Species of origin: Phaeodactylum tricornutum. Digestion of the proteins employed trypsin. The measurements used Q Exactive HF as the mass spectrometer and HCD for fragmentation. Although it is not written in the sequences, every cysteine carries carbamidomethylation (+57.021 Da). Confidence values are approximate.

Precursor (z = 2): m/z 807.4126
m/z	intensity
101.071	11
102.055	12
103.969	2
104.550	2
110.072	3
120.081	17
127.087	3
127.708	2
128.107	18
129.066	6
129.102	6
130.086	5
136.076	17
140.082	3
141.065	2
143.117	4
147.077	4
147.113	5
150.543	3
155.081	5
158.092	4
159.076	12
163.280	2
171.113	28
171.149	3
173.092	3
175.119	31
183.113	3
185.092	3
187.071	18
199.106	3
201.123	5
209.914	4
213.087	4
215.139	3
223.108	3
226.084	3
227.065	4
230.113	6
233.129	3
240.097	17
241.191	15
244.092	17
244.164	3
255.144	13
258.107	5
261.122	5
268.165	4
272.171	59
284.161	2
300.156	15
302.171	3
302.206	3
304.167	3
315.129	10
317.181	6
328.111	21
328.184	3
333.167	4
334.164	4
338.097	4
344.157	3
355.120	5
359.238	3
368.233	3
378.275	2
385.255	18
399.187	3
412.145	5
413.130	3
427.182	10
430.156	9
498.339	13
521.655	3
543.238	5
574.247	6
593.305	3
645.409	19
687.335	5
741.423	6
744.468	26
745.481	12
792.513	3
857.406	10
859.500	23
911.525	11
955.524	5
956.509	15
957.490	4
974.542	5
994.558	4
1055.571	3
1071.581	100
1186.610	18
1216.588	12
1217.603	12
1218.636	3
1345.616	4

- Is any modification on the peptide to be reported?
  Negative.

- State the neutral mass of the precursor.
  Result 1612.811 Da; calc: (m/z − 1.00728) × 2.

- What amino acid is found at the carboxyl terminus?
  R, that is, arginine.

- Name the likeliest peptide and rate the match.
  1) LGEQDPDDVFLIPR - 99%

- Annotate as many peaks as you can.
  101.071 is imm. Q | 102.055 is imm. E | 120.081 is imm. F | 143.117 is a2 | 158.092 is y1-NH3 | 159.076 is int. GE-CO | 171.113 is b2 | 175.119 is y1 | 185.092 is int. DP-CO | 187.071 is int. GE | 213.087 is int. DP | 230.113 is int. EQ-CO | 240.097 is int. EQ-H2O | 244.092 is int. QD | 255.144 is y2-NH3 | 258.107 is int. EQ | 272.171 is y2 | 300.156 is b3 | 315.129 is int. GEQ | 328.111 is int. DPD | 368.233 is y3-NH3 | 385.255 is y3 | 427.182 is int. PDDV | 430.156 is int. GEQD | 498.339 is y4 | 543.238 is b5 | 574.247 is int. PDDVF | 645.409 is y5 | 687.335 is int. PDDVFL | 744.468 is y6 | 859.500 is y7 | 956.509 is y8-H2O | 1071.581 is y9 | 1186.610 is y10

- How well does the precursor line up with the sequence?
  Calculated m/z 807.4121 implies an error of +0.6 ppm.

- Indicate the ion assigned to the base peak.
  Assignment for m/z 1071.581: y9, i.e. the last 9 residues (PDDVFLIPR), charge 1+.

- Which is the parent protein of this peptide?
  Uncharacterized protein (PTTT1_LOCUS2121, A0A8J9T4J4), residues 185 to 198.

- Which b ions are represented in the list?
  b2, b3 and b5.